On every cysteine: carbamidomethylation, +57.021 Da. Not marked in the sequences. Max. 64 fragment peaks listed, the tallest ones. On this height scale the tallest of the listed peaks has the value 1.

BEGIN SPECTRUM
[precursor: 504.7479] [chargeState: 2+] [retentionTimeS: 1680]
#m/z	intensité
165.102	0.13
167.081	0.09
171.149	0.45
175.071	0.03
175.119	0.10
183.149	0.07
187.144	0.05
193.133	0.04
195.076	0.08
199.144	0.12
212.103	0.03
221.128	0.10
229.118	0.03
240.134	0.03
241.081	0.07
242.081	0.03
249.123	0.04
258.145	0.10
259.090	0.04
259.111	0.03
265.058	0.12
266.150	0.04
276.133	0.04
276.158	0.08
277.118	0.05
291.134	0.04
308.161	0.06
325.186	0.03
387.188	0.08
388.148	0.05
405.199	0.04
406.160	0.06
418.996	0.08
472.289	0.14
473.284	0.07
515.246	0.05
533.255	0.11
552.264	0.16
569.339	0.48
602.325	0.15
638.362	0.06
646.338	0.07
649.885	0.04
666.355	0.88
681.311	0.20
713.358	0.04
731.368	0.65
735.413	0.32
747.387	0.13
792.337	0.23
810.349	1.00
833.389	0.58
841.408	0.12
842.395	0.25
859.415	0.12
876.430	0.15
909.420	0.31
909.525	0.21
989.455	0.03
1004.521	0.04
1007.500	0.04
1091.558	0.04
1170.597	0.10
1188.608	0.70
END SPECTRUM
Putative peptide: VVEEFEEK
Probability: 99%
Calculated mass: 1007.4811 Da
Mass error: +0.1 ppm
Share of listed intensity explained: 29%
Bond coverage: 6 of 7
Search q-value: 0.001
Measured neutral mass: 1007.481 Da
Residues whose order the peaks leave open: E7-K8
Labelled peaks: {"171.15": "a2", "199.14": "b2", "258.15": "y2-H2O", "276.16": "y2", "387.19": "y3-H2O", "388.15": "internal EEF-H2O", "405.20": "y3", "406.16": "internal EEF", "552.26": "y4", "681.31": "y5", "792.34": "y6-H2O", "810.35": "y6", "909.42": "y7"}

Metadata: Organism: Carassius carassius. Sample details: material: brain; extract: phosphopeptides (TiO2 enrichment). Peptides were produced with trypsin as the protease. The instrument was Q Exactive.